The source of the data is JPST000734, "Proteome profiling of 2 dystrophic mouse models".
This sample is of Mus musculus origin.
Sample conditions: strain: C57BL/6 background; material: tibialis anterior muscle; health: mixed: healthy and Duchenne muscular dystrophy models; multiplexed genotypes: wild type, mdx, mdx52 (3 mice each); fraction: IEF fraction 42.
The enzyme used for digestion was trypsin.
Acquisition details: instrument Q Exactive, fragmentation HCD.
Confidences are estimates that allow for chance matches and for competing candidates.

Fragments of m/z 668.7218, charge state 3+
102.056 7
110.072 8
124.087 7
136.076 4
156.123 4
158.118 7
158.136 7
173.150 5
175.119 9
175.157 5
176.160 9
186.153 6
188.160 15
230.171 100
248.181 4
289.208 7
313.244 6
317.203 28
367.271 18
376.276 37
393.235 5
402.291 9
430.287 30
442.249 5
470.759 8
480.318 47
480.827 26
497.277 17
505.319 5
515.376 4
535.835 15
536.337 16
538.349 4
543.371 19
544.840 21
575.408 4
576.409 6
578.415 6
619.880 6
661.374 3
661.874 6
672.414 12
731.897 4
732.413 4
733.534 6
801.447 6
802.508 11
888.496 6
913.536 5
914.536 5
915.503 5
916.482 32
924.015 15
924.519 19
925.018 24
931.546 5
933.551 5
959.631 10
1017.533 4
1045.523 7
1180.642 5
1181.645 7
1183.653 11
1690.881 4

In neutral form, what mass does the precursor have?
Applying (m/z − 1.00728) × 3 yields 2003.144 Da.

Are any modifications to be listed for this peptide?
Yes. Mods: a TMT 6/10/11-plex tag on the N-terminus, a TMT 6/10/11-plex tag on K10 and a TMT 6/10/11-plex tag on K11.

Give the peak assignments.
376.28 y1 +K(+229.16), 733.53 y2 +K(+229.16), 367.27 y2++, 959.63 y4 +PE, 480.32 y4++, 544.84 y5++ +E, 317.20 b1 +(+229.16)-S, 430.29 b2 +L, 543.37 b3 +I, 672.41 b4 +E, 916.48 b6 +ED, 1045.52 b7 +E, 535.84 y5-H2O++, 289.21 a1, 402.29 a2, 515.38 a3, 1017.53 a7, 102.06 imm. E, 230.17 intact tag, 536.34 y5-H2O++ isotope

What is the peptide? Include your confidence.
1. (+229.16)-SLIEEDEPEK(+229.16)K(+229.16) | very high, 99%

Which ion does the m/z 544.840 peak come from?
The m/z 544.840 peak is y5++, meaning the last 5 residues (EPEKK), charge 2+.

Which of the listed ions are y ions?
y1, y2, y4 and y5.

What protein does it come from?
CCAAT/enhancer-binding protein zeta (Cebpz, P53569), residues 99 to 109.

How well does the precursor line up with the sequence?
Error in ppm: +2.0 (calculated m/z 668.7205).